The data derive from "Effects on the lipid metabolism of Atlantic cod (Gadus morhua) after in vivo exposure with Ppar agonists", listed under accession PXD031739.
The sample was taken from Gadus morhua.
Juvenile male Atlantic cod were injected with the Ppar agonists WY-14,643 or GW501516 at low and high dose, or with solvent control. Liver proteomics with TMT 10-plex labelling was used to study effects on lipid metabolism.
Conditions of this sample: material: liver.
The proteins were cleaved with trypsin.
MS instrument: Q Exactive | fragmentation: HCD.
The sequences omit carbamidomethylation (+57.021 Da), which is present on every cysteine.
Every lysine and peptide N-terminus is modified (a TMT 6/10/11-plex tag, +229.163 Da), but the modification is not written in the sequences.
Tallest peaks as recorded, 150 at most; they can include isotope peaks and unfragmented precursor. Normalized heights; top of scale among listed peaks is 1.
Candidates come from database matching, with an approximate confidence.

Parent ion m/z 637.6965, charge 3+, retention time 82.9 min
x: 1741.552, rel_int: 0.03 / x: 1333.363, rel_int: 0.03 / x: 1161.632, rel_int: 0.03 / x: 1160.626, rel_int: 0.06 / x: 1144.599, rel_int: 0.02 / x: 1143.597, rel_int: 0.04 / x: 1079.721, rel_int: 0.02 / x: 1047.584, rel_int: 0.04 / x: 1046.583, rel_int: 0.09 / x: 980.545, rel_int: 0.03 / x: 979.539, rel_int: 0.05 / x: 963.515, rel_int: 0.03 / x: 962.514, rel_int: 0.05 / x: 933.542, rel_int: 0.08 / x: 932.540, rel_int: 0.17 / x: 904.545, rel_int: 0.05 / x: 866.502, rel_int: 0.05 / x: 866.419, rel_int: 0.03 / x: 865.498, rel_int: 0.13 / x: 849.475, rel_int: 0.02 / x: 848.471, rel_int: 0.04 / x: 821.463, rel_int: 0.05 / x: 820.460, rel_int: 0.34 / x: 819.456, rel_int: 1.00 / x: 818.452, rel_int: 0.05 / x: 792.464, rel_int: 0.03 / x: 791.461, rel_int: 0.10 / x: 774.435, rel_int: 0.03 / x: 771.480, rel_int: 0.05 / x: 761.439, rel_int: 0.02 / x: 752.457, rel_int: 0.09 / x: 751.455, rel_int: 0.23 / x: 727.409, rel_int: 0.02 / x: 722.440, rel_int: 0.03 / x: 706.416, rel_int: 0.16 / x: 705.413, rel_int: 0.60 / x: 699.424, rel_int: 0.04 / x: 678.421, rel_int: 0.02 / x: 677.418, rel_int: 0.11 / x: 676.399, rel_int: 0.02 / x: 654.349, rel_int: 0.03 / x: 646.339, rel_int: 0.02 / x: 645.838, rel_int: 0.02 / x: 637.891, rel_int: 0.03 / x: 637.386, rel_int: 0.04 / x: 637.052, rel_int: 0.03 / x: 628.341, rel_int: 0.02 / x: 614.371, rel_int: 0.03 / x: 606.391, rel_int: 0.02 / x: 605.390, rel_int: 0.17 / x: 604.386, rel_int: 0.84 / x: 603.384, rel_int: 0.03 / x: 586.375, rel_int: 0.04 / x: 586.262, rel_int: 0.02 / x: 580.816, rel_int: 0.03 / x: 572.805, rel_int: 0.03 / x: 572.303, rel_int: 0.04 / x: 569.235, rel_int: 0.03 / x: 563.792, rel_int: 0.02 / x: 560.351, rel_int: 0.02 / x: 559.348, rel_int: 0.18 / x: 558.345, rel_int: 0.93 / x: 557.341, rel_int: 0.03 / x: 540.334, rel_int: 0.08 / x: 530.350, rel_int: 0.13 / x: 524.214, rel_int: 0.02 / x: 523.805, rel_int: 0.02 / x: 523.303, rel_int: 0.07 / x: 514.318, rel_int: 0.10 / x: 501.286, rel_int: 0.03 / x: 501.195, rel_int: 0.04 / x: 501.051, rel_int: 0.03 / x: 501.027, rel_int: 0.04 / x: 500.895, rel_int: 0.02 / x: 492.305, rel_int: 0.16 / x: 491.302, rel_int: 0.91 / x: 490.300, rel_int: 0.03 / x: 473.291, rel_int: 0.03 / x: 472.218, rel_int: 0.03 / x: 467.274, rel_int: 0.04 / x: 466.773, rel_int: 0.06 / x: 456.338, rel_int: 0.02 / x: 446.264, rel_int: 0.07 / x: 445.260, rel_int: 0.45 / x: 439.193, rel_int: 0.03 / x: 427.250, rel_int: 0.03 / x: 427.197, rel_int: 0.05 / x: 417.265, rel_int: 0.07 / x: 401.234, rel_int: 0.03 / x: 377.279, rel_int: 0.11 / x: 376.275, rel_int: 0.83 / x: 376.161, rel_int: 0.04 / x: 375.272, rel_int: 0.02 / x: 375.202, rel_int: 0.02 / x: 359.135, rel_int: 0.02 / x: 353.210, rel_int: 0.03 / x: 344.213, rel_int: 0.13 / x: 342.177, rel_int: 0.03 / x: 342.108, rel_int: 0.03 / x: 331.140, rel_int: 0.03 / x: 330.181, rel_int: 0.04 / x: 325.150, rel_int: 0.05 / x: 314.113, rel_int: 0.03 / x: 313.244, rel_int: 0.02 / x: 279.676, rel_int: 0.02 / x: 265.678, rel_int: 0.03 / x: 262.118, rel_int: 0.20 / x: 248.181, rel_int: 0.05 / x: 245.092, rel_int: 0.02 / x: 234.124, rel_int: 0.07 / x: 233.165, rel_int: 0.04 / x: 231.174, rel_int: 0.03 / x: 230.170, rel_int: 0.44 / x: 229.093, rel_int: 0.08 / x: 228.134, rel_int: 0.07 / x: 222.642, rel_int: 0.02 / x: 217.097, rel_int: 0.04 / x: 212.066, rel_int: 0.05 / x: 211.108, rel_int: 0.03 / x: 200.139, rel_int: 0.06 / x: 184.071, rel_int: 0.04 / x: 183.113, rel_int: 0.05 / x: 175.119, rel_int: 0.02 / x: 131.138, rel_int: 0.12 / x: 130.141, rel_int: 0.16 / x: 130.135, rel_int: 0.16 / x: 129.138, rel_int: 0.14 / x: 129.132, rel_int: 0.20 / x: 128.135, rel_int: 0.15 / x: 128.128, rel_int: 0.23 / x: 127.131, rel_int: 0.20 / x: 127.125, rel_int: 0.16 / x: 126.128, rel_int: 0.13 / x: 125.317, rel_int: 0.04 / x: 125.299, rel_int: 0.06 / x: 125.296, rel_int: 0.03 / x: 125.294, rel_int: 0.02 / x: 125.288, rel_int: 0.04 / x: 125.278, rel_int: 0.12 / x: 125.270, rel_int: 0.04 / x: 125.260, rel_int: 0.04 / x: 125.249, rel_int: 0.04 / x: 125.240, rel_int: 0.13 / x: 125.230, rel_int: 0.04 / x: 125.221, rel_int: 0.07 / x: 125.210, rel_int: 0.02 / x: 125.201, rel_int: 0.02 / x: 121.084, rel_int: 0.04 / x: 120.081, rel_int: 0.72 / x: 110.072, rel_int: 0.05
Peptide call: NTLFNLNNFLDK
How sure: very high
Modifications: only the fixed ones | Molecular formula: C82[13C]8H141N19[15N]2O24 | Explained intensity: 81% | Order not fixed by the main ion series: none
Fragment ions:
| m/z | ion |
|---|---|
| 819.456 | b5 |
| 558.345 | b3 |
| 491.302 | y2 |
| 604.386 | y3 |
| 376.275 | y1 |
| 120.081 | immonium F |
| 705.413 | b4 |
| 445.260 | b2 |
| 230.170 | cleaved tag |
| 820.460 | b5 M+1 |
| 128.128 | reporter |
| 751.455 | y4 |
| 262.118 | internal FN |
| 127.131 | reporter |
| 129.132 | reporter |
| 559.348 | b3 M+1 |
| 605.390 | y3 M+1 |
| 932.540 | b6 |
| 130.141 | reporter |
| 130.135 | reporter |
| 127.125 | reporter |
| 706.416 | b4 M+1 |
| 492.305 | y2 M+1 |
| 128.135 | reporter |
| 129.138 | reporter |
| 865.498 | y5 |
| 344.213 | b1 |
| 530.350 | a3 |
| 126.128 | reporter |
| 131.138 | reporter |
| 677.418 | a4 |
| 377.279 | y1 M+1 |
| 791.461 | a5 |
| 1046.583 | b7 |
| 752.457 | y4 M+1 |
| 540.334 | b3-H2O |
| 933.542 | b6 M+1 |
| 229.093 | internal NN |
| 417.265 | a2 |
| 234.124 | internal FN-CO |
| 446.264 | b2 M+1 |
| 228.134 | internal NL |
| 1160.626 | b8 |
| 200.139 | internal NL-CO |
| 979.539 | y6 |
| 904.545 | a6 |
| 962.514 | y6-NH3 |
| 821.463 | b5 M+2 |
| 866.502 | y5 M+1 |
| 121.084 | immonium F M+1 |
| 1143.597 | b8-NH3 |
| 848.471 | y5-NH3 |
| 1047.584 | b7 M+1 |
| 376.161 | internal NNF |
| 586.375 | y3-H2O |
| 427.250 | b2-H2O |
| 473.291 | y2-H2O |
| 1161.632 | b8 M+1 |
| 231.174 | cleaved tag M+1 |
| 792.464 | a5 M+1 |
| 980.545 | y6 M+1 |
| 342.177 | internal NLN |
| 963.515 | y6-NH3 M+1 |
| 560.351 | b3 M+2 |
| 678.421 | a4 M+1 |
| 849.475 | y5-NH3 M+1 |
| 375.202 | internal LFN |
| 1144.599 | b8-NH3 M+1 |
| 606.391 | y3 M+2 |